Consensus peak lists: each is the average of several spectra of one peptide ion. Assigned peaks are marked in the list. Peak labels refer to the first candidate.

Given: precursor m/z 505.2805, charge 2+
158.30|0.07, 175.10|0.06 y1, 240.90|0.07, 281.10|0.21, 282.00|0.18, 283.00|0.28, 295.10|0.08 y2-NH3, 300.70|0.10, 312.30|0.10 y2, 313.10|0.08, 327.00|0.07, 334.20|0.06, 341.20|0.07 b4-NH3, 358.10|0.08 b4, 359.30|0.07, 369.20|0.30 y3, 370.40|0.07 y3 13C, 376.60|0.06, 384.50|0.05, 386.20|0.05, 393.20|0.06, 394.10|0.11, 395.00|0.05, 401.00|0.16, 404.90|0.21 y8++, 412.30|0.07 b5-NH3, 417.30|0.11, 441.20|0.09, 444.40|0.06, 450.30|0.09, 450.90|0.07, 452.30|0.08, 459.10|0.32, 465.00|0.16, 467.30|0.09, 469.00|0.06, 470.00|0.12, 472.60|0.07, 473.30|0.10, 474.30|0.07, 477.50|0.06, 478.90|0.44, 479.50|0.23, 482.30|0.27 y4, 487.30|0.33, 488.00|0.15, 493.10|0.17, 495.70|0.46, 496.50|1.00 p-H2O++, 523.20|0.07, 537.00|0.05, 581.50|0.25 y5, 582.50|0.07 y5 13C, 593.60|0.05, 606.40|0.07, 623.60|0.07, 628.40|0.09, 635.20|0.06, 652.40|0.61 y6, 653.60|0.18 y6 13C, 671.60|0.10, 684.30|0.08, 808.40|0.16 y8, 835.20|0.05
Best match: SNGVAVIGHR - 0.99
Calculated mass: 1008.5465 Da; Explained intensity: 38%; Bond coverage: 7 of 9

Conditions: Species sampled: Schizosaccharomyces pombe. Fragmentation method: CID. Fragment m/z values are accurate only to about 0.5.